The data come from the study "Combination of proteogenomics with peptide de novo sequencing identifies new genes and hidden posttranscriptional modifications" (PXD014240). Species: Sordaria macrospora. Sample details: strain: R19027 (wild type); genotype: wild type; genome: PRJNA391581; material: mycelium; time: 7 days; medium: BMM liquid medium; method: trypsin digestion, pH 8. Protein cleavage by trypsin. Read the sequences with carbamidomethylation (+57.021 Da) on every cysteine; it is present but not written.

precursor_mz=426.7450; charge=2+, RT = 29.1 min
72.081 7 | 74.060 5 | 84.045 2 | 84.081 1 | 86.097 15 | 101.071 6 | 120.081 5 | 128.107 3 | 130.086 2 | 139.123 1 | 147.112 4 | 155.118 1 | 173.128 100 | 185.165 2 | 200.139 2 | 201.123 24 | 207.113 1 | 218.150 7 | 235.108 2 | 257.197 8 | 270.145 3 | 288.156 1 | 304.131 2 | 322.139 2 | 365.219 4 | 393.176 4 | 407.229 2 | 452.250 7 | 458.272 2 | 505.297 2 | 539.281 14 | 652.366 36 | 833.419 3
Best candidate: TVLSSFAK
Confidence in the match: 99%
PTMs: none | Mass error: +0.2 ppm | Intensity explained: 89% | Cleavages seen: 6 of 7 | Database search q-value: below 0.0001 | Source protein: PCI domain-containing protein (SMACR_02340, A0A8S8ZYV4) | Protein positions: 76-83 | Organism: Sordaria macrospora | Neutral mass: 851.475 Da
Annotated peaks:
- 147.112: y1
- 218.150: y2
- 365.219: y3
- 452.250: y4
- 539.281: y5
- 270.145: y5²⁺
- 652.366: y6
- 201.123: b2
- 130.086: y1-NH3
- 200.139: y2-H2O
- 74.060: a1
- 173.128: a2
- 207.113: internal SF-CO
- 235.108: internal SF
- 288.156: internal LSS
- 304.131: internal SSF-H2O
- 322.139: internal SSF
- 393.176: internal SSFA
- 72.081: Imm-V
- 84.081: Imm-K-NH3
- 86.097: Imm-L/I
- 120.081: Imm-F